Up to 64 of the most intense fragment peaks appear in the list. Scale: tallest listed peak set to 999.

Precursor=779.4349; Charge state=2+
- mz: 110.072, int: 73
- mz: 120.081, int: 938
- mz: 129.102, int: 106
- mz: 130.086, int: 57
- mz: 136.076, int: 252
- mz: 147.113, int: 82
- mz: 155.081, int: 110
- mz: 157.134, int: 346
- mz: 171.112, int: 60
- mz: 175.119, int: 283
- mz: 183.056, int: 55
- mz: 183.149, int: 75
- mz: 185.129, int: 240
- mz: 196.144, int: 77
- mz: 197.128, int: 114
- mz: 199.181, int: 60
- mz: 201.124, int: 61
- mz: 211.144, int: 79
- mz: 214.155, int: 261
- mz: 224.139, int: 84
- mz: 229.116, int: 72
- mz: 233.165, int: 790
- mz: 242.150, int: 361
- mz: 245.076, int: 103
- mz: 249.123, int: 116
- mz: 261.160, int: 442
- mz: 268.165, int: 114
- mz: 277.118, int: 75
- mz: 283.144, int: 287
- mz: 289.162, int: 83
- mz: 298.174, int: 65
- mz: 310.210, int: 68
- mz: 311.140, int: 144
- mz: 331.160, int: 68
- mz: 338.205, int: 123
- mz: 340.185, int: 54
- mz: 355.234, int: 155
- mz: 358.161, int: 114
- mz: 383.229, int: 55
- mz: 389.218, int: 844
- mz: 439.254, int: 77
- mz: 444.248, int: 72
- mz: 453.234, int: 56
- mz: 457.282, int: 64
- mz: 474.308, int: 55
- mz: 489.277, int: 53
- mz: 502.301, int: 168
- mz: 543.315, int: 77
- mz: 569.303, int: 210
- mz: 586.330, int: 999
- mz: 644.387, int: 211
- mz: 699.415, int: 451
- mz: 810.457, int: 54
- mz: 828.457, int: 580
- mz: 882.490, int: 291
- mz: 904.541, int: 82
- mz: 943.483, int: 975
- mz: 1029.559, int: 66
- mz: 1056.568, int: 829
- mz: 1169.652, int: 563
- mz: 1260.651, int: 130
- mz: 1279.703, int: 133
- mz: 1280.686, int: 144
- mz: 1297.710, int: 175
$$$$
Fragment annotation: 175.12 y1 +R | 289.16 y2 +N | 489.28 y4 +SL | 586.33 y5 +P | 699.42 y6 +L | 828.46 y7 +E | 943.48 y8 +D | 1056.57 y9 +I | 1169.65 y10 +L | 1297.71 y11 +Q | 261.16 b2 +FI | 389.22 b3 +Q | 502.30 b4 +L | 569.30 y5-17 | 1279.70 y11-18 | 1280.69 y11-17 | 233.17 a2 | 474.31 a4 | 183.15 internal LP-28 | 201.12 internal SL | 211.14 internal LP | 214.16 internal IQ-28 | 229.12 internal ID | 242.15 internal IQ | 245.08 internal DE | 298.17 internal LPS | 340.19 internal ELP | 355.23 internal IQL | 358.16 internal IDE | 120.08 Imm-F
Suggested sequence: FIQLIDELPSLNR [very strong]
PTMs: none
Chemical formula: C71H116N18O21
Calculated monoisotopic mass: 1556.8562 Da
Error: -0.6 ppm
Matched intensity: 72%
Bond coverage: 10 of 12
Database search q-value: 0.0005
Measured neutral mass: 1556.855 Da
Cleavage: one end was not made by the enzyme

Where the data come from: The study's record names Spodoptera frugiperda and Trichoplusia ni. Proteins were digested with trypsin. The software merged each recognised isotope cluster into one peak at charge 1.